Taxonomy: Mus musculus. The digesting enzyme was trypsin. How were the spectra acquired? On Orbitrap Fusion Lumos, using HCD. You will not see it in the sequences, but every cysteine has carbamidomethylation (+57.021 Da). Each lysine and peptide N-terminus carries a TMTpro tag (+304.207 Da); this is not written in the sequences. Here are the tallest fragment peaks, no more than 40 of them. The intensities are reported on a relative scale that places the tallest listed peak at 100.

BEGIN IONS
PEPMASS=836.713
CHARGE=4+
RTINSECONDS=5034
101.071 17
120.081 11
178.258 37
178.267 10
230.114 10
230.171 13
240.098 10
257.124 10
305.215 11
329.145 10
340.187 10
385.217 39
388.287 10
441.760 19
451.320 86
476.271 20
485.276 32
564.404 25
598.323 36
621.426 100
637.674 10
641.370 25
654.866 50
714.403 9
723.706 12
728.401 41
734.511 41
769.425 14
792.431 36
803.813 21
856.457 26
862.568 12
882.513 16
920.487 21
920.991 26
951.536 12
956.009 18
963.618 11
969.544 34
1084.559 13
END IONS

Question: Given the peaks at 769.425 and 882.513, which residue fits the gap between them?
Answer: Delta = 113.088; match: leucine or isoleucine (L/I) (residue mass 113.084).

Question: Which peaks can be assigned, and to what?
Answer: {"y3+": 621.426, "y1+": 451.320, "b10++": 654.866, "y4+": 734.511, "b11++": 728.401, "b5++": 385.217, "b12++": 792.431, "b9++": 598.323, "b7+": 969.544, "b7++": 485.276, "b13++": 856.457, "b14++ isotope": 920.991, "y2+": 564.404, "b4+": 641.370, "b14++": 920.487, "b7-H2O++": 476.271, "b6++": 441.760, "b15++": 956.009, "imm. Q": 101.071, "b6+": 882.513, "b5+": 769.425, "b17++": 1084.559, "y5+": 862.568, "b7-H2O+": 951.536, "imm. F": 120.081, "y6+": 963.618, "tag ion": 305.215, "AQE internal": 329.145, "QQ internal": 257.124, "TQ internal": 230.114, "PEL internal": 340.187}

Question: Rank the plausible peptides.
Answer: AAGHQLSPELFQQQAQEAAATQLGLK
How sure: 0.99

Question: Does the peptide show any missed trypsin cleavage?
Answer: No site was missed.

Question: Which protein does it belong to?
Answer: Protoporphyrinogen oxidase (Ppox, P51175), residues 379 to 404.

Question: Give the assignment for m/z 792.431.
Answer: m/z 792.431 corresponds to b12++, i.e. the first 12 residues (AAGHQLSPELFQ), charge 2+.

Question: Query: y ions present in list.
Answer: y1, y2, y3, y4, y5 and y6.